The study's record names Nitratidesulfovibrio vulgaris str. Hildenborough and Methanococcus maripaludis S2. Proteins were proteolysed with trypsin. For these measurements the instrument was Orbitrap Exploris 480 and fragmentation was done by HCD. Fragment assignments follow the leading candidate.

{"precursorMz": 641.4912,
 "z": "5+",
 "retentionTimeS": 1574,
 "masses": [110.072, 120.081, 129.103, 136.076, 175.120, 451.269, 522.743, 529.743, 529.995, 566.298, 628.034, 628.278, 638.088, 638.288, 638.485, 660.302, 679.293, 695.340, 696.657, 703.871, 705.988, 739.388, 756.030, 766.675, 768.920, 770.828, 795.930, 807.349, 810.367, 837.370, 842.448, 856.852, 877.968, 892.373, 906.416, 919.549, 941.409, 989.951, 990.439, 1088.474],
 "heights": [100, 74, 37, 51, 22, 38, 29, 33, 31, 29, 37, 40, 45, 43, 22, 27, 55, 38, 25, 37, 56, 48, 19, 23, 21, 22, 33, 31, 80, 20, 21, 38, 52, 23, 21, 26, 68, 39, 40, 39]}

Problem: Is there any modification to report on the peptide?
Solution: The answer is no.

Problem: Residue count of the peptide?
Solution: Peptide length = 26 residues.

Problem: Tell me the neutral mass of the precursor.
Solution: Result 3202.420 Da; calc: (m/z − 1.00728) × 5.

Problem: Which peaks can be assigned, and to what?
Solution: 175.120: y1, 451.269: y3, 566.298: y4, 695.340: y5, 810.367: y6, 941.409: y7, 1088.474: y8, 770.828: y12^2, 856.852: y14^2, 892.373: y15^2, 766.675: y19^3, 679.293: b5, 807.349: b6, 906.416: b7, 989.951: b17^2, 660.302: b17^3, 705.988: b18^3, 638.088: precursor-NH3^5, 110.072: Imm-H, 120.081: Imm-F, 136.076: Imm-Y, 638.288: precursor-NH3^5 13C, 638.485: precursor-NH3^5 13C2

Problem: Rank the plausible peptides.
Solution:
1) MRFEDQVKEKEAGDDEAHFMDEDYLR (0.99)

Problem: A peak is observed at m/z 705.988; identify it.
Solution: The peak at m/z 705.988 is the ion b18^3, which here means the first 18 residues (MRFEDQVKEKEAGDDEAH), charge 3+.